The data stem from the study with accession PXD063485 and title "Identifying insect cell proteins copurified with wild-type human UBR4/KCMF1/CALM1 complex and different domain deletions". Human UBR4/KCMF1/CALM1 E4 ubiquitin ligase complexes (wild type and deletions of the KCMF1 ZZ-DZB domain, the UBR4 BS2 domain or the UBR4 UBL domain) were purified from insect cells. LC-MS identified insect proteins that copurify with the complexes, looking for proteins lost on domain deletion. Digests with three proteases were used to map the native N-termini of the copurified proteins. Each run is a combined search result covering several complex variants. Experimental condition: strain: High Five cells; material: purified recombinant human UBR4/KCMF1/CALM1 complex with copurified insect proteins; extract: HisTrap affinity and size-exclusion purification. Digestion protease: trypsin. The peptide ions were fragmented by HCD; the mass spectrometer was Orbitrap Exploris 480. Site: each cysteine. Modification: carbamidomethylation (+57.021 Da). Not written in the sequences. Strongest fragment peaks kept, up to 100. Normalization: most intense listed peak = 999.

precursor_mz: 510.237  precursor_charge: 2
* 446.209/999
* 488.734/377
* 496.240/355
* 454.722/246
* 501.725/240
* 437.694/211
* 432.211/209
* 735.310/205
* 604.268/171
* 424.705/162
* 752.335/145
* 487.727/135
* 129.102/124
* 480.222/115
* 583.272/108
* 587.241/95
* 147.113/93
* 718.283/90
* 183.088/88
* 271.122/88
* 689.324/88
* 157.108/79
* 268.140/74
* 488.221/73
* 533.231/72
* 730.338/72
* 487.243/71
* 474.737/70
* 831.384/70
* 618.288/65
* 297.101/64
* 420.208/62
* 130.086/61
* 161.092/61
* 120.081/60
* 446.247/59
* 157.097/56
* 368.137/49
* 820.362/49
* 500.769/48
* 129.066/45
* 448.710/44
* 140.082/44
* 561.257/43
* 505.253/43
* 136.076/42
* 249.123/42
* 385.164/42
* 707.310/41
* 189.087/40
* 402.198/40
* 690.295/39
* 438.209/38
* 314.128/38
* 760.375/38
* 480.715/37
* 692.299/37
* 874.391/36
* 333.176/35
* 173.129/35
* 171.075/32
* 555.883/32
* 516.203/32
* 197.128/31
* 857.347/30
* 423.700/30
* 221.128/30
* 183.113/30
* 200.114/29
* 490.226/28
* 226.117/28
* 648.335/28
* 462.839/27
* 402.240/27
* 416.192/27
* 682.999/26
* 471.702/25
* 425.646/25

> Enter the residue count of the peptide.
Its length is 9 residues.

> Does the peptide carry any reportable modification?
No, nothing to report.

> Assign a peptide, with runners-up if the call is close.
STTFYSADK (almost certain, 99%)

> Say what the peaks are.
501.725 parent-NH3^2+ | 129.102 y1-H2O | 583.272 y5 | 147.113 y1 | 730.338 y6 | 831.384 y7 | 420.208 y4 | 130.086 y1-NH3 | 161.092 a2 | 120.081 imm F | 136.076 imm Y | 189.087 b2 | 402.198 y4-H2O | 333.176 y3 | 171.075 b2-H2O

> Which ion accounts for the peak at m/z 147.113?
Ion y1 is the peak at m/z 147.113: the last residue (K), charge 1+.

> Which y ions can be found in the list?
y1, y3, y4, y5, y6 and y7.

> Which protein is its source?
Uncharacterized protein LOC113496104 (LOC113496104, A0A7E5VRQ9), residues 49 to 57.

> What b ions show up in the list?
b2.